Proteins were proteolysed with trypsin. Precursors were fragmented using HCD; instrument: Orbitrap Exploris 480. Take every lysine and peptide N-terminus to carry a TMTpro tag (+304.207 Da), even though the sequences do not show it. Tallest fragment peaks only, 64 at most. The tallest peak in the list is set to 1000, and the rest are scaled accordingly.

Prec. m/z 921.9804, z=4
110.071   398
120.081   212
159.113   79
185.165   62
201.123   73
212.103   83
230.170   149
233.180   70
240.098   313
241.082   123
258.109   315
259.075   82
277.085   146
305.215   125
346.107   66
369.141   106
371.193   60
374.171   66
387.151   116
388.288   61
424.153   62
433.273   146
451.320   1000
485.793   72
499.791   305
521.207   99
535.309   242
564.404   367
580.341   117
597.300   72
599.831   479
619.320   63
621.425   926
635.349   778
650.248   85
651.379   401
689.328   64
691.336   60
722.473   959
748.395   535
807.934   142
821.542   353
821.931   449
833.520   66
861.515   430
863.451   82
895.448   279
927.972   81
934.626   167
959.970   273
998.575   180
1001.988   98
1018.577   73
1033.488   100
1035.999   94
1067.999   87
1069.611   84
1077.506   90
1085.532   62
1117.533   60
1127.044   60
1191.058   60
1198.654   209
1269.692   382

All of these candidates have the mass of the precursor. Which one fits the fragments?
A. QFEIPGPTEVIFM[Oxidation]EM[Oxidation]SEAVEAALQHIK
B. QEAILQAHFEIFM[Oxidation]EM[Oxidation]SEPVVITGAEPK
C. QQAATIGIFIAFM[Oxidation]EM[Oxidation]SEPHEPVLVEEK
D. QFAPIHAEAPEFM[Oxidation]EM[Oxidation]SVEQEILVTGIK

The answer is QFAPIHAEAPEFM[Oxidation]EM[Oxidation]SVEQEILVTGIK, option D.

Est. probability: 99%
Peak identities: {"110.07": "imm(H)", "120.08": "imm(F)", "201.12": "VT internal", "240.10": "EQ-H2O internal", "258.11": "EQ internal", "259.08": "M[Oxidation]E-H2O internal", "277.09": "M[Oxidation]E internal", "305.22": "tag ion", "369.14": "EQE-H2O internal", "371.19": "QEI internal", "374.17": "PEF internal", "387.15": "EQE internal", "424.15": "EFM[Oxidation] internal", "433.27": "b1", "451.32": "y1", "499.79": "b6²⁺", "521.21": "PEFM[Oxidation] internal", "535.31": "b7²⁺", "564.40": "y2", "580.34": "b2", "599.83": "b8²⁺", "619.32": "PIHAEA internal", "621.43": "y3", "635.35": "b9²⁺", "650.25": "PEFM[Oxidation]E internal", "651.38": "b3", "722.47": "y4", "748.40": "b11²⁺", "821.54": "y5", "821.93": "b12²⁺", "833.52": "a5", "861.52": "b5", "895.45": "b13²⁺", "934.63": "y6", "959.97": "b14²⁺", "998.58": "b6", "1033.49": "b15²⁺", "1068.00": "b16-H2O²⁺", "1069.61": "b7", "1117.53": "b17-H2O²⁺", "1191.06": "b18²⁺", "1198.65": "b8", "1269.69": "b9"}